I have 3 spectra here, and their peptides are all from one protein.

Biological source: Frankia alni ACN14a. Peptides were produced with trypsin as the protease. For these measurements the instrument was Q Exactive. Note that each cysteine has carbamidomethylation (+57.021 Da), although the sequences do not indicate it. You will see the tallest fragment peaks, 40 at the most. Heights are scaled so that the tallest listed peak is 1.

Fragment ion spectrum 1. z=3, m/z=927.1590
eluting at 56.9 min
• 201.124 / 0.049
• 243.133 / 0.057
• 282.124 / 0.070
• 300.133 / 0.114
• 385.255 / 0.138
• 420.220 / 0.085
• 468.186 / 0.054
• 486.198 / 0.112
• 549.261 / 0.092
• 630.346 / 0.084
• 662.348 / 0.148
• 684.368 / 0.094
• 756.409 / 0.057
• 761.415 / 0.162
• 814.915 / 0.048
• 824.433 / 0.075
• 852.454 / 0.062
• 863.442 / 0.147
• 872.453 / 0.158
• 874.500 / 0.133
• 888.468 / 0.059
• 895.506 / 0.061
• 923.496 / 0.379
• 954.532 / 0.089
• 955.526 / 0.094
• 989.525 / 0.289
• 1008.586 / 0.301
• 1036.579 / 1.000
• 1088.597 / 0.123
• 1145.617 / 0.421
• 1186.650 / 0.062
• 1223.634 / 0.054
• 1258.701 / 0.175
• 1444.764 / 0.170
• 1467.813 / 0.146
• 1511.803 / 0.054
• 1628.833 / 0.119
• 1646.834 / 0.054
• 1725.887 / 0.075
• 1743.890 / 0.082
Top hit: VLAERDPAALPW(+15.99)GELGVDIVIESTGR
Conf.: 90%
Peak assignments: 420.220 (y(4)); 549.261 (y(5)); 662.348 (y(6)); 761.415 (y(7)); 874.500 (y(8)); 989.525 (y(9)); 1088.597 (y(10)); 1145.617 (y(11)); 1258.701 (y(12)); 1444.764 (y(14)); 1646.834 (y(15)); 1743.890 (y(16)); 872.453 (y(16) 2+); 684.368 (b(6)); 852.454 (b(8)); 923.496 (b(9)); 1036.579 (b(10)); 1628.833 (y(15)-H2O); 814.915 (y(15)-H2O 2+); 1725.887 (y(16)-H2O); 863.442 (y(16)-H2O 2+); 1008.586 (a(10)); 243.133 (EL internal); 300.133 (PW(+15.99) internal); 486.198 (PW(+15.99)GE internal)

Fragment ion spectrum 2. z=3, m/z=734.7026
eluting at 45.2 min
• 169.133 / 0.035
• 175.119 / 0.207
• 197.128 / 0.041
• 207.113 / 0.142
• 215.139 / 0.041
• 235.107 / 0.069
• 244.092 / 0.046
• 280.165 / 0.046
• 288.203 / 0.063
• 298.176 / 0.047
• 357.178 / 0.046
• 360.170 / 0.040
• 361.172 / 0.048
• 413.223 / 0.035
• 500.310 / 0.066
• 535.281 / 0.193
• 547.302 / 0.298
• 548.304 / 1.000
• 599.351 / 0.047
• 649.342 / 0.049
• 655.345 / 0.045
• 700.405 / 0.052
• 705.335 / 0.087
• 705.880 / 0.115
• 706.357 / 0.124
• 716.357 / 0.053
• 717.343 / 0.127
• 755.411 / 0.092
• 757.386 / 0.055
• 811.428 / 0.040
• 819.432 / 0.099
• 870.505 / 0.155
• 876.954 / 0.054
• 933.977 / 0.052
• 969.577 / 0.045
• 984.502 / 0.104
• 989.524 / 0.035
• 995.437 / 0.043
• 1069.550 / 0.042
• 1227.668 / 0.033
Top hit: AYTNDQVILDFPHEDLRR
Conf.: 99%
Peak assignments: 175.119 (y(1)); 280.165 (y(4) 2+); 413.223 (y(6) 2+); 1069.550 (y(8)); 535.281 (y(8) 2+); 649.342 (y(10) 2+); 705.880 (y(11) 2+); 755.411 (y(12) 2+); 819.432 (y(13) 2+); 876.954 (y(14) 2+); 933.977 (y(15) 2+); 984.502 (y(16) 2+); 235.107 (b(2)); 207.113 (a(2))

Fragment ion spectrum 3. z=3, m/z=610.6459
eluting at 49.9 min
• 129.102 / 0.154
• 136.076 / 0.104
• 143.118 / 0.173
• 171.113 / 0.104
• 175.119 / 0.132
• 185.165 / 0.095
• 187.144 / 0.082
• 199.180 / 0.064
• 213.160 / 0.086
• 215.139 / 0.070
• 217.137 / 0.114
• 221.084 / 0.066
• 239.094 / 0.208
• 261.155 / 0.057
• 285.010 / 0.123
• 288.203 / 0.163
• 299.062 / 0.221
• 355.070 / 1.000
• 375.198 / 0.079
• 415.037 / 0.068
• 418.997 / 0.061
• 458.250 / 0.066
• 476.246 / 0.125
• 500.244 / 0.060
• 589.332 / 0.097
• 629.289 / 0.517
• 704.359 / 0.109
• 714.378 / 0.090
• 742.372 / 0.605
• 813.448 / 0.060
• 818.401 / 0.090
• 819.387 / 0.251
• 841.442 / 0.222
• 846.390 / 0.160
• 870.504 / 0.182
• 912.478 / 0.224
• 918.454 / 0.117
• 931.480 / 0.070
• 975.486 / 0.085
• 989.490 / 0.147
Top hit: RDDLEIVAVN(+0.98)DLTNNK
Conf.: 98%
Peak assignments: 261.155 (y(2)); 375.198 (y(3)); 476.246 (y(4)); 589.332 (y(5)); 704.359 (y(6)); 819.387 (y(7)); 918.454 (y(8)); 989.490 (y(9)); 500.244 (b(4)); 629.289 (b(5)); 742.372 (b(6)); 841.442 (b(7)); 912.478 (b(8)); 129.102 (y(1)-H2O); 714.378 (a(6)); 813.448 (a(7)); 143.118 (VA-CO internal); 171.113 (VA internal); 185.165 (IV-CO internal); 187.144 (LT-CO internal); 213.160 (IV internal); 215.139 (LT internal)

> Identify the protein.
Glyceraldehyde-3-phosphate dehydrogenase A (gapA, Q0RH05).

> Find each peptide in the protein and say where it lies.
RDDLEIVAVNDLTNNK (26-41), VLAERDPAALPWGELGVDIVIESTGR (76-101), AYTNDQVILDFPHEDLRR (182-199).

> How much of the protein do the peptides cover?
60 out of 335 residues (18%).